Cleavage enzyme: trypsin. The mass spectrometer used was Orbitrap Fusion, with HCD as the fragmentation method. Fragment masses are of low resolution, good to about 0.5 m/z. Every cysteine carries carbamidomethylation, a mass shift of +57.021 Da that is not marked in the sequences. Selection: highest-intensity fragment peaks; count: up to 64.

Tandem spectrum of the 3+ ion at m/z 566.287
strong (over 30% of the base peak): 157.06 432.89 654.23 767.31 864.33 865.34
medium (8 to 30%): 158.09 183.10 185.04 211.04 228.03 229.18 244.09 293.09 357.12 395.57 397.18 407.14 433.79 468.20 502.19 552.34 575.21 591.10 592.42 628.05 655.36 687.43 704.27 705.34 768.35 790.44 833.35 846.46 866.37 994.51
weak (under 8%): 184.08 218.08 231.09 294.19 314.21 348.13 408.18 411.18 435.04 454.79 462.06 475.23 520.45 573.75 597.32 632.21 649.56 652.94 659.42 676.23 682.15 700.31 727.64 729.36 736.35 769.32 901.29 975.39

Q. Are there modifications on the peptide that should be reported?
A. Modifications to report: none.

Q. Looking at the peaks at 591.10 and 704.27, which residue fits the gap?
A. The step is 113.17; leucine or isoleucine (L/I) has residue mass 113.08 and matches it.

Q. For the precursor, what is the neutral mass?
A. Applying (m/z − 1.00728) × 3 yields 1695.839 Da.

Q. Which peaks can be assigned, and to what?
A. y8 at 864.33 | y8^2 at 432.89 | y8 isotope at 865.34 | y6 at 654.23 | a2 at 157.06 | y7 at 767.31 | b5 at 591.10 | y6 isotope at 655.36 | b6 at 704.27 | y4 at 468.20 | y7 isotope at 768.35 | b2 at 185.04 | b6 isotope at 705.34 | b7 at 833.35 | y2 at 218.08 | y5 at 597.32 | y9-H2O at 975.39 | b3 at 348.13

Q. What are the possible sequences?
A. AIYENLEPLGESYAK
ID confidence: confident, 99%

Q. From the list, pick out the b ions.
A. b2, b3, b5, b6 and b7.

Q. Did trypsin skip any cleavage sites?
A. The peptide contains none.

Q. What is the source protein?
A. TRAP transporter solute receptor, TAXI family (HMPREF0389_00704, D6GPT1), residues 292 to 306.

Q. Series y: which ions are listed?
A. y2, y4, y5, y6, y7 and y8.